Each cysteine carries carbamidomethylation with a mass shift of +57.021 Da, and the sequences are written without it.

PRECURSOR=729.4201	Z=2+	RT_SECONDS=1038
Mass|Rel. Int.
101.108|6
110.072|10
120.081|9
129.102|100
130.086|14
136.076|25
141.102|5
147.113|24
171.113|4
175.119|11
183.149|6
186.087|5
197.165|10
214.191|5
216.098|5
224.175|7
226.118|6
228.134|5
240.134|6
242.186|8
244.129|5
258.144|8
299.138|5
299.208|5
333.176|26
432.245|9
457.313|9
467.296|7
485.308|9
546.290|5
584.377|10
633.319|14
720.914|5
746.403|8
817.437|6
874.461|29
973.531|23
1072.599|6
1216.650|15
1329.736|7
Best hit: KLGSVVGAISNVGEK - 99%
Precursor error: +0.5 ppm | Bond coverage: 13 of 14 | Measured neutral mass: 1456.826 Da | Residues whose order the peaks leave open: G13-E14
Assignments:
147.113 → y1
333.176 → y3
432.245 → y4
546.290 → y5
633.319 → y6
746.403 → y7
817.437 → y8
874.461 → y9
973.531 → y10
1072.599 → y11
1216.650 → y13
1329.736 → y14
242.186 → b2
299.208 → b3
485.308 → b5
584.377 → b6
129.102 → y1-H2O
130.086 → y1-NH3
258.144 → y2-H2O
224.175 → b2-H2O
467.296 → b5-H2O
101.108 → a1
214.191 → a2
457.313 → a5
171.113 → int(LG)
226.118 → int(GSV-H2O)
228.134 → int(VGA)
244.129 → int(GSV)

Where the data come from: Enzyme: trypsin. Note that the data were acquired on Q Exactive with HCD fragmentation.